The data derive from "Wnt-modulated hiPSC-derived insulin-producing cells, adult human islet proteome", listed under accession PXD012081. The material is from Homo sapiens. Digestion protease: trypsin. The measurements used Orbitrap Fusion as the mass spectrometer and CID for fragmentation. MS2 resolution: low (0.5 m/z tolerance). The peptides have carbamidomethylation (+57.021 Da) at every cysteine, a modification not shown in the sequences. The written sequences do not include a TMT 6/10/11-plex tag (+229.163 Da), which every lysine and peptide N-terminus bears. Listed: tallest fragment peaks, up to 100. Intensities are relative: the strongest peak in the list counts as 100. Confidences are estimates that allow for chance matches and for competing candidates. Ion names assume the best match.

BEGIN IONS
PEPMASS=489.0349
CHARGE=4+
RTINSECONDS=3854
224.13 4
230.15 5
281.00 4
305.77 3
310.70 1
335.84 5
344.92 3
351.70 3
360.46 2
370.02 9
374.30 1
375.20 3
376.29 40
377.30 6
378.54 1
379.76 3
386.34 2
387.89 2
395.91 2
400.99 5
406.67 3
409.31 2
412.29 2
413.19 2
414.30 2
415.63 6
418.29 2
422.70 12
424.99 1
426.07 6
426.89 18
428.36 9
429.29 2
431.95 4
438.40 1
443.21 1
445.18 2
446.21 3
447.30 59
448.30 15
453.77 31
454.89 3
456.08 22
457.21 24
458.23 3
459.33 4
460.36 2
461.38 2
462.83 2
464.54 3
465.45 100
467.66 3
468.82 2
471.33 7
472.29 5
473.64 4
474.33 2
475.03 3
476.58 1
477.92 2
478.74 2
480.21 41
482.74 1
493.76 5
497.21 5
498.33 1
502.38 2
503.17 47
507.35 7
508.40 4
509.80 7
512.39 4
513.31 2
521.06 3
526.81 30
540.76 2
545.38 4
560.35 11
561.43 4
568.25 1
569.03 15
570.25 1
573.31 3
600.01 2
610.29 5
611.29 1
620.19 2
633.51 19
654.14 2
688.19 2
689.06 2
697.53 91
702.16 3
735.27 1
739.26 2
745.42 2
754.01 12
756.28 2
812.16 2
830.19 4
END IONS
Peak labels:
y1 376.29
y1+i 377.30
b8^3 422.70
y2 447.30
y2+i 448.30
b5^2 456.08
y6-H2O^2 or y6-NH3^2 457.21
b9^3 or y6^2 465.45
b10^3 or b6-H2O^2 503.17
b11^3 526.81
y3 560.35
y3+i 561.43
b7^2 569.03
b8^2 633.51
b9^2 697.53
b10^2 754.01
Ranking: {"EREEHLLEQLAK": "high"}
Formula: C80[13C]8H147N21[15N]2O26; Matched intensity: 61%; Neutral mass: 1952.110 Da